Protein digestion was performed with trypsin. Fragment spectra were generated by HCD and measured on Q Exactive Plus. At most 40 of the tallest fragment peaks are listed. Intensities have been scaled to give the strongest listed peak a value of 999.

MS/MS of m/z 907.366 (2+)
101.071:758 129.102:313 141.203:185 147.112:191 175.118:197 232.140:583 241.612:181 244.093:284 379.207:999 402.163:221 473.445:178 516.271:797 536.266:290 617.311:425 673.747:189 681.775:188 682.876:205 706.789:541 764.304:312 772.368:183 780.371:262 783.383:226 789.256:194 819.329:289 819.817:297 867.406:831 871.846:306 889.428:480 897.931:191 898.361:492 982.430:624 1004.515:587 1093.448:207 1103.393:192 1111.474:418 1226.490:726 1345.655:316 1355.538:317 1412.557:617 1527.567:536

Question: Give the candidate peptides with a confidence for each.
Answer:
- ASQDGEDEDSYTHFGR	99%

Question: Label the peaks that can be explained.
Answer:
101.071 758 Q immonium
129.102 313 ?
141.203 185 ?
147.112 191 ?
175.118 197 y1
232.140 583 y2
241.612 181 ?
244.093 284 QD internal
379.207 999 y3
402.163 221 b4
473.445 178 ?
516.271 797 y4
536.266 290 ?
617.311 425 y5
673.747 189 ?
681.775 188 ?
682.876 205 ?
706.789 541 y12++
764.304 312 y13++
772.368 183 ?
780.371 262 y6
783.383 226 ?
789.256 194 ?
819.329 289 y14-H2O++
819.817 297 y14-NH3++
867.406 831 y7
871.846 306 y15++
889.428 480 ?
897.931 191 ?
898.361 492 parent-H2O++
982.430 624 y8
1004.515 587 ?
1093.448 207 y9-H2O
1103.393 192 ?
1111.474 418 y9
1226.490 726 y10
1345.655 316 ?
1355.538 317 y11
1412.557 617 y12
1527.567 536 y13

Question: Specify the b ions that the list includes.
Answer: b4.

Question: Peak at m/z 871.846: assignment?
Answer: The peak at m/z 871.846 is assigned to y15++, which represents the last 15 residues (SQDGEDEDSYTHFGR), charge 2+.

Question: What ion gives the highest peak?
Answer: You are looking at y3 at m/z 379.207, which corresponds to the last 3 residues (FGR), charge 1+.

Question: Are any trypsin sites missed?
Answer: There are none.